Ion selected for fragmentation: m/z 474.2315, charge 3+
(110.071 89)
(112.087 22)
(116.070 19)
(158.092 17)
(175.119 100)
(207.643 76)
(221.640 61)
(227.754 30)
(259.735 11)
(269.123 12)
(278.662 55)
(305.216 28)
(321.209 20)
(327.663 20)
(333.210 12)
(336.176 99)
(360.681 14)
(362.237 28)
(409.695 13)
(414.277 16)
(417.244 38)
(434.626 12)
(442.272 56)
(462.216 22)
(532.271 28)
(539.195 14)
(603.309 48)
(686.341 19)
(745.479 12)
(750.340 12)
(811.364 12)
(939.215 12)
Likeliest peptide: [TMTpro]-HNDM[Oxidation]ADLER
How sure: 99%
Modifications: a TMTpro tag on the N-terminus and oxidation on M4 | Matched intensity: 70% | Bond coverage: 7 of 8 | Organism: Homo sapiens
Explained peaks:
110.071 immonium H
112.087 immonium R-NH3
158.092 y1-NH3
175.119 y1
221.640 b1++
278.662 b2++
305.216 whole tag
327.663 b3-NH3++
336.176 b3++
409.695 b4++
414.277 a1
417.244 y3
442.272 b1
532.271 y4
603.309 y5
686.341 y6-CH4SO
750.340 y6

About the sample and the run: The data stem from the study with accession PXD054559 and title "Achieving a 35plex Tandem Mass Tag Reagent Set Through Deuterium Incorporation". This sample is of Homo sapiens origin. Conditions of this sample: material: cells. The proteins had been digested by trypsin. Fragmentation was carried out by HCD.